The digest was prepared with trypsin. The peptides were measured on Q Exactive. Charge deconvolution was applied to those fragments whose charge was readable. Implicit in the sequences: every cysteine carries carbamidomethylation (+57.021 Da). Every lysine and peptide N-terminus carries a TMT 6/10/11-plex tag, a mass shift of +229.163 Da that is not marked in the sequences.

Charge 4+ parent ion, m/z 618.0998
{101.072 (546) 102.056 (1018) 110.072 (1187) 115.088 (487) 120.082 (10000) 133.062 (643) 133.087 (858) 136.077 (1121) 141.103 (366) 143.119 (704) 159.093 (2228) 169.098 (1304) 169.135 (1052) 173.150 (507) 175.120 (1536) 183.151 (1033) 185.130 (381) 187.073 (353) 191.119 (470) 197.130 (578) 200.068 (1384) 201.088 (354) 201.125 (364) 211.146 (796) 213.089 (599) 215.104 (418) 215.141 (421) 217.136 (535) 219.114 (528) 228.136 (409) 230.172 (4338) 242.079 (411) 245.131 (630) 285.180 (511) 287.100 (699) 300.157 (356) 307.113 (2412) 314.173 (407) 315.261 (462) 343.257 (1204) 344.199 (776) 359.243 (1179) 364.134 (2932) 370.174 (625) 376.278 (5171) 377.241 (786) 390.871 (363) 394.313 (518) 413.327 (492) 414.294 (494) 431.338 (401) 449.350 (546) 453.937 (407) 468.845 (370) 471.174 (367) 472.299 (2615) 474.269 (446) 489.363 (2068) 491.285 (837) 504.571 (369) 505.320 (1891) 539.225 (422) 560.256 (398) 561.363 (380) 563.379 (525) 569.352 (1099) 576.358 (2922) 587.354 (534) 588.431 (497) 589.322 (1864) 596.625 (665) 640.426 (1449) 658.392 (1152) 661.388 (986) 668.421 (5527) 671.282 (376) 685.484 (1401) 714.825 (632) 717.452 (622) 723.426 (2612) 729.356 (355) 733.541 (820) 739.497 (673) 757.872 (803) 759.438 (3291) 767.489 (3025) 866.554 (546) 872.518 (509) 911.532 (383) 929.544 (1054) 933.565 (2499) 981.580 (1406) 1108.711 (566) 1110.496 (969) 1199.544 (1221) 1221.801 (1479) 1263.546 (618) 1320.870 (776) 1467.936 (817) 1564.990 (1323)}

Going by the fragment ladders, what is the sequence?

A precursor at m/z 618.0998 with charge 4+ means a neutral mass of 2468.370 Da.

y-ion ladder, read starting at the C-terminus, from H2O plus a proton (19.018):
y1 376.278: +357.260 = K(+229.16)
y2 505.320: +129.042 = E
y3 576.358: +71.038 = A
y4 723.426: +147.068 = F
y6 933.565: +210.139 = maybe L/I + P; order not shown
Beyond the last y ion, up to the whole peptide (MH+): 1535.81 = a gap (residues unknown)

The b series goes from the N-terminus, and its starting value is a proton (1.007):
b1 343.257: +342.250 = L/I with the terminal +229.16
b2 472.299: +129.042 = E
b3 569.352: +97.053 = P
b4 668.421: +99.069 = V
b5 767.489: +99.068 = V
b6 866.554: +99.065 = V
b7 981.580: +115.026 = D

b 981.580 plus y 933.565 differs from the neutral mass plus two protons by 555.24 = a gap (residues unknown)

What the steps support is LEPVVVD[555.24][210.139]FAEK; they leave the rest open. I and L are not distinguished.

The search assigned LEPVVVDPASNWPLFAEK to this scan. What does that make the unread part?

PASNW weighs 555.244, for the gap of 555.24.
PL weighs 210.137, for the gap of 210.139.
Calculated mass 2468.372 Da; observed 2468.370 Da.

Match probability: 99%
Assignments: 102.056 = E immonium, 120.082 = F immonium, 159.093 = W immonium, 230.172 = tag ion, 314.173 = int. VVD, 315.261 = a1+, 343.257 = b1+, 370.174 = int. PASN, 376.278 = y1+, 472.299 = b2+, 505.320 = y2+, 569.352 = b3+, 576.358 = y3+, 640.426 = a4+, 668.421 = b4+, 723.426 = y4+, 739.497 = a5+, 767.489 = b5+, 866.554 = b6+, 933.565 = y6+, 981.580 = b7+